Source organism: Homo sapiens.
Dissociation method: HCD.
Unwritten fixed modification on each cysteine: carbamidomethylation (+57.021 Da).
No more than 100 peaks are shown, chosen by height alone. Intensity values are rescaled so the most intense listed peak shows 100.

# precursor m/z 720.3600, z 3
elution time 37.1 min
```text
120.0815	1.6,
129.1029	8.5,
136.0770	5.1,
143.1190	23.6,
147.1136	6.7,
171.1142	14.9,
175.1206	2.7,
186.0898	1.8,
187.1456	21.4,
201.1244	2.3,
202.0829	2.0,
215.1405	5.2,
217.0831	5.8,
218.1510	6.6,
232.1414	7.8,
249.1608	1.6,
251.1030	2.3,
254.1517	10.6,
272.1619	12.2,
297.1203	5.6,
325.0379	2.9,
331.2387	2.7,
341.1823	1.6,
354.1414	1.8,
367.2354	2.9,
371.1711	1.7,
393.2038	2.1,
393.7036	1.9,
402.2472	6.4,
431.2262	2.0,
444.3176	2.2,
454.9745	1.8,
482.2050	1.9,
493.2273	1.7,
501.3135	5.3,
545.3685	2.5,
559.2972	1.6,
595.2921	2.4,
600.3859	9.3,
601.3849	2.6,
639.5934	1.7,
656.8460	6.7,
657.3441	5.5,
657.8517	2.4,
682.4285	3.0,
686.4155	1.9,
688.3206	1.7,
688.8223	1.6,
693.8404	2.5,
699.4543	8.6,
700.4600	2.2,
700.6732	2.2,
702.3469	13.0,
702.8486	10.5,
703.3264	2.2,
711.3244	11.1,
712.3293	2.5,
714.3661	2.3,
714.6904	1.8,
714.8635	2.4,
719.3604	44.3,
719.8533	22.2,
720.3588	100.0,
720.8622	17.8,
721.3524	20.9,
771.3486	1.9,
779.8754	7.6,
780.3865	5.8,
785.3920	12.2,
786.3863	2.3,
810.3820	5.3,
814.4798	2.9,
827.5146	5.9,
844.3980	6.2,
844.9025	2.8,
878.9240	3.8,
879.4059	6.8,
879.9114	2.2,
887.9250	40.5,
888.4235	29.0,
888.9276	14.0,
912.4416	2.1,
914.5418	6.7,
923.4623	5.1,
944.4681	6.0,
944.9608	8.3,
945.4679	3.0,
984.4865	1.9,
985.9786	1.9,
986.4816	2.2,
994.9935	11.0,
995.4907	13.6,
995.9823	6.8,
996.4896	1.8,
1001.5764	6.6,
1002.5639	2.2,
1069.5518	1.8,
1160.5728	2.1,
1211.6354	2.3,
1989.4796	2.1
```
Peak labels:
  720.3588 prec³⁺
  887.9250 y16²⁺
  888.4235 y16²⁺ isotope
  143.1190 a2
  187.1456 int. TI-CO
  171.1142 b2
  888.9276 y16²⁺ 2nd isotope
  995.4907 y18²⁺ isotope
  272.1619 b3
  994.9935 y18²⁺
  254.1517 b3-H2O
  129.1029 y1-H2O
  779.8754 y14²⁺
  879.4059 y16-NH3²⁺
  656.8460 y12²⁺
  147.1136 y1
  218.1510 y2
  844.3980 y15²⁺
  944.4681 y17²⁺
  217.0831 int. SE
  657.3441 y12²⁺ isotope
  215.1405 int. TI
  878.9240 y16-H2O²⁺
  682.4285 y6
  367.2354 b4-H2O
  844.9025 y15²⁺ isotope
  331.2387 y3
  545.3685 y5
  657.8517 y12²⁺ 2nd isotope
  714.8635 y13²⁺ isotope
  201.1244 y2-NH3
  714.3661 y13²⁺
  1211.6354 y11
  986.4816 y18-H2O²⁺ isotope
  444.3176 y4
  879.9114 y16-NH3²⁺ isotope
  985.9786 y18-H2O²⁺
  714.6904 prec-NH3³⁺
What it could be:
* AVTISEMDTGNDDKHTLLAK, probability 90%
Formula: C90H151N25O34S
Theoretical neutral mass: 2158.0576 Da
Precursor mass error: +0.3 ppm
Share of listed intensity explained: 55%
Backbone bonds with an ion: 14 of 19
Measured neutral mass: 2158.058 Da